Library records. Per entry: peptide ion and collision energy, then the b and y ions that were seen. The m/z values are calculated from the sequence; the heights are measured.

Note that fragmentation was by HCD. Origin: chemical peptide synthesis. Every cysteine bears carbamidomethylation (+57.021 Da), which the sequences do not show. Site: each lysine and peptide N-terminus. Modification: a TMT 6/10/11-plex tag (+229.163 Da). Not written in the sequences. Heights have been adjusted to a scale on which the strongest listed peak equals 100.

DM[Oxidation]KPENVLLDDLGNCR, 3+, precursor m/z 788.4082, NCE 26
175.119 ... 6 [y1]
335.150 ... 2 [y2]
345.197 ... 19 [b1]
425.249 ... 15 [b3^2]
449.193 ... 1 [y3]
473.775 ... 2 [b4^2]
492.233 ... 3 [b2]
506.214 ... 6 [y4]
538.297 ... 24 [b5^2]
595.318 ... 18 [b6^2]
619.298 ... 86 [y5]
644.852 ... 40 [b7^2]
701.394 ... 43 [b8^2]
734.325 ... 34 [y6]
757.936 ... 30 [b9^2]
815.450 ... 48 [b10^2]
849.352 ... 18 [y7]
872.963 ... 100 [b11^2]
929.505 ... 12 [b12^2]
936.496 ... 6 [y14^2]
958.016 ... 6 [b13^2]
962.436 ... 22 [y8]
1010.014 ... 16 [y15^2]
1015.037 ... 5 [b14^2]
1075.520 ... 18 [y9]
1095.053 ... 8 [b15^2]
1174.589 ... 5 [y10]
1288.631 ... 10 [y11]
1514.727 ... 5 [y13]

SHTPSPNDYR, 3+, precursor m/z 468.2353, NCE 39
175.119 ... 13 [y1]
227.634 ... 27 [b2^2]
278.158 ... 18 [b3^2]
317.202 ... 20 [b1]
326.684 ... 2 [b4^2]
332.656 ... 17 [y5^2]
338.182 ... 100 [y2]
370.200 ... 2 [b5^2]
376.172 ... 2 [y6^2]
424.698 ... 3 [y7^2]
453.209 ... 4 [y3]
454.261 ... 53 [b2]
555.309 ... 18 [b3]
567.252 ... 11 [y4]
664.305 ... 46 [y5]
739.394 ... 2 [b5]
751.337 ... 19 [y6]
848.390 ... 23 [y7]

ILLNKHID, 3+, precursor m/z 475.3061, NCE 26
247.129 ... 9 [y2]
343.254 ... 2 [b1]
371.226 ... 2 [y4^2]
384.188 ... 6 [y3]
428.248 ... 1 [y5^2]
456.338 ... 5 [b2]
520.865 ... 100 [b5^2]
541.332 ... 1 [y7^2]
569.422 ... 4 [b3]
589.395 ... 96 [b6^2]
683.465 ... 3 [b4]
855.489 ... 2 [y5]

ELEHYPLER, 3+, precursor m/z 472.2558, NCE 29
175.119 ... 6 [y1]
257.653 ... 11 [y4^2]
304.162 ... 1 [y2]
339.184 ... 4 [y5^2]
359.213 ... 3 [b1]
369.703 ... 84 [b4^2]
407.714 ... 6 [y6^2]
417.246 ... 4 [y3]
451.234 ... 14 [b5^2]
514.298 ... 100 [y4]
556.303 ... 1 [b7^2]
601.339 ... 53 [b3]
620.824 ... 1 [b8^2]
677.362 ... 20 [y5]
738.398 ... 29 [b4]
814.421 ... 2 [y6]
901.462 ... 3 [b5]

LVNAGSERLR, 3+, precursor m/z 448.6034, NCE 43
175.119 ... 63 [y1]
222.656 ... 13 [y3^2]
287.177 ... 3 [y4^2]
288.203 ... 29 [y2]
330.693 ... 3 [y5^2]
343.254 ... 100 [b1]
359.204 ... 5 [y6^2]
394.722 ... 7 [y7^2]
442.323 ... 64 [b2]
444.304 ... 8 [y3]
451.744 ... 10 [y8^2]
501.278 ... 15 [y9^2]
528.804 ... 5 [b8^2]
556.366 ... 48 [b3]
573.347 ... 1 [y4]
627.403 ... 4 [b4]
660.379 ... 3 [y5]
684.424 ... 4 [b5]
717.400 ... 5 [y6]
788.437 ... 4 [y7]
900.499 ... 2 [b7]
902.480 ... 6 [y8]
1001.549 ... 1 [y9]

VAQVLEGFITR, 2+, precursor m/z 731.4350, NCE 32
175.119 ... 53 [y1]
276.167 ... 9 [y2]
329.239 ... 100 [b1]
389.251 ... 4 [y3]
400.276 ... 43 [b2]
528.334 ... 48 [b3]
536.319 ... 3 [y4]
593.341 ... 74 [y5]
627.403 ... 47 [b4]
740.487 ... 31 [b5]
835.467 ... 30 [y7]
869.529 ... 50 [b6]
926.551 ... 32 [b7]
934.536 ... 23 [y8]
1062.594 ... 24 [y9]
1073.619 ... 31 [b8]
1133.631 ... 84 [y10]
1186.703 ... 15 [b9]
1287.751 ... 12 [b10]

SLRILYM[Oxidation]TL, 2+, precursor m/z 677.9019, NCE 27
132.102 ... 3 [y1]
233.150 ... 36 [y2]
317.202 ... 8 [b1]
380.185 ... 13 [y3]
406.781 ... 8 [b5^2]
430.286 ... 4 [b2]
488.313 ... 15 [b6^2]
543.248 ... 11 [y4]
561.831 ... 67 [b7^2]
586.387 ... 9 [b3]
612.355 ... 100 [b8^2]
699.471 ... 6 [b4]
812.556 ... 18 [b5]
975.619 ... 13 [b6]
1038.602 ... 5 [y8]
1122.654 ... 14 [b7]

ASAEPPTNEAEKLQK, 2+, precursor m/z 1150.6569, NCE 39
301.207 ... 39 [b1]
376.276 ... 27 [y1]
388.239 ... 67 [b2]
459.276 ... 68 [b3]
504.334 ... 21 [y2]
588.319 ... 100 [b4]
617.418 ... 20 [y3]
685.372 ... 16 [b5]
709.424 ... 2 [y8^2]
759.948 ... 2 [y9^2]
808.475 ... 12 [y10^2]
842.451 ... 4 [b12^2]
857.001 ... 28 [y11^2]
883.472 ... 2 [b7]
898.993 ... 2 [b13^2]
974.676 ... 20 [y4]
997.515 ... 3 [b8]
1000.557 ... 2 [y14^2]
1103.719 ... 9 [y5]
1126.558 ... 6 [b9]
1174.756 ... 13 [y6]
1197.595 ... 3 [b10]
1303.799 ... 6 [y7]
1326.637 ... 5 [b11]
1417.842 ... 5 [y8]
1518.889 ... 4 [y9]
1615.942 ... 10 [y10]
1683.895 ... 2 [b12]
1712.995 ... 19 [y11]

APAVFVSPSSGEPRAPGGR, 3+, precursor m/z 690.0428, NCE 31
175.119 ... 6 [y1]
301.207 ... 44 [b1]
355.706 ... 56 [y7^2]
386.215 ... 5 [y4]
448.738 ... 1 [y9^2]
457.252 ... 4 [y5]
469.297 ... 4 [b3]
568.366 ... 15 [b4]
584.297 ... 8 [y12^2]
627.813 ... 7 [y13^2]
677.347 ... 7 [y14^2]
710.406 ... 6 [y7]
715.434 ... 16 [b5]
750.881 ... 12 [y15^2]
800.416 ... 6 [y16^2]
806.438 ... 4 [b14^2]
814.502 ... 8 [b6]
835.934 ... 3 [y17^2]
841.957 ... 2 [b15^2]
884.460 ... 100 [y18^2]
901.534 ... 13 [b7]
947.505 ... 7 [b18^2]
1167.587 ... 3 [y12]
1254.619 ... 2 [y13]
1358.715 ... 14 [b12]

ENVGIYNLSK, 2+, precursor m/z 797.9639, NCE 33
359.213 ... 91 [b1]
376.276 ... 75 [y1]
463.308 ... 90 [y2]
473.256 ... 100 [b2]
572.324 ... 85 [b3]
576.392 ... 39 [y3]
629.346 ... 75 [b4]
690.435 ... 55 [y4]
742.430 ... 81 [b5]
853.498 ... 87 [y5]
905.493 ... 30 [b6]
966.582 ... 18 [y6]
1019.536 ... 36 [b7]
1023.604 ... 77 [y7]
1122.672 ... 19 [y8]
1132.620 ... 27 [b8]
1219.652 ... 16 [b9]
1236.715 ... 29 [y9]

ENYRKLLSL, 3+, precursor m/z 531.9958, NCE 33
132.102 ... 29 [y1]
219.134 ... 100 [y2]
332.218 ... 10 [y3]
359.213 ... 50 [b1]
396.714 ... 31 [b4^2]
473.256 ... 45 [b2]
479.834 ... 10 [y6^2]
561.366 ... 36 [y7^2]
618.387 ... 64 [y8^2]
636.319 ... 12 [b3]
802.560 ... 12 [y5]

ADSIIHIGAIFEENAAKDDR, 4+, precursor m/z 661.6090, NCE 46
175.119 ... 35 [y1]
290.146 ... 44 [y2]
301.207 ... 5 [b1]
405.173 ... 4 [y3]
416.234 ... 38 [b2]
417.238 ... 6 [y5^2]
433.750 ... 17 [b6^2]
452.756 ... 2 [y6^2]
490.292 ... 4 [b7^2]
503.266 ... 83 [b3]
509.778 ... 3 [y7^2]
518.803 ... 7 [b8^2]
554.322 ... 4 [b9^2]
574.299 ... 3 [y8^2]
616.350 ... 100 [b4]
712.354 ... 4 [y10^2]
729.434 ... 70 [b5]
762.431 ... 2 [y4]
768.896 ... 4 [y11^2]
804.415 ... 3 [y12^2]
832.926 ... 6 [y13^2]
866.493 ... 2 [b6]
904.505 ... 2 [y6]
1018.548 ... 3 [y7]
1147.590 ... 3 [y8]
1276.633 ... 2 [y9]
1423.702 ... 3 [y10]

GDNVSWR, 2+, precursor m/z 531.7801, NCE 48
175.119 ... 77 [y1]
274.153 ... 3 [y4^2]
287.192 ... 13 [b1]
361.198 ... 9 [y2]
402.219 ... 91 [b2]
448.230 ... 8 [y3]
516.262 ... 100 [b3]
547.299 ... 4 [y4]
615.330 ... 14 [b4]
661.342 ... 13 [y5]
702.362 ... 4 [b5]